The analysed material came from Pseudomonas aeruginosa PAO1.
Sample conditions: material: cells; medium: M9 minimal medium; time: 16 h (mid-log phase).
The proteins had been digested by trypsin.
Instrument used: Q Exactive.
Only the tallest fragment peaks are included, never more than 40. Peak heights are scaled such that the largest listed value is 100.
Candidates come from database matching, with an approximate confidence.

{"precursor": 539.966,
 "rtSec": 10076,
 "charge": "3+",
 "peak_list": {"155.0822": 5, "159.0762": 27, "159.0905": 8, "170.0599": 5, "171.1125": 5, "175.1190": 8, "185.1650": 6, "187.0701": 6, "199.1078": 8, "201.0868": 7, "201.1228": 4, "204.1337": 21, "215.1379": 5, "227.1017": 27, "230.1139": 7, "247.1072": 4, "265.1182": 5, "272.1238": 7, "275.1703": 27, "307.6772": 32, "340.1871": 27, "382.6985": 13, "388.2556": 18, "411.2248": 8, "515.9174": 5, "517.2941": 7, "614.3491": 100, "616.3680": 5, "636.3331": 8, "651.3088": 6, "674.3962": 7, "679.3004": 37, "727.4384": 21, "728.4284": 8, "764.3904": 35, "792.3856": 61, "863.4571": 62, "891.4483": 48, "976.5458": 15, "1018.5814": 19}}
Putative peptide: TGAAEAVGLVLPELAGK + a sodium ion in place of a proton (+21.982 Da) (site open)
Chance of being right: 0.90
Protein: Glyceraldehyde-3-phosphate dehydrogenase (gap, P27726)
Residues: 212-228
Organism: Pseudomonas aeruginosa
Explained peaks:
614.3491  y_6
863.4571  a_10
792.3856  b_9
891.4483  b_10
679.3004  b_8
764.3904  a_9
307.6772  y_6++
340.1871  internal LPE
159.0762  b_2
227.1017  internal PE
275.1703  y_3
727.4384  y_7
204.1337  y_2
388.2556  y_4
411.2248  internal PELA
199.1078  internal PE-CO
517.2941  y_5
230.1139  b_3
651.3088  a_8
171.1125  internal AV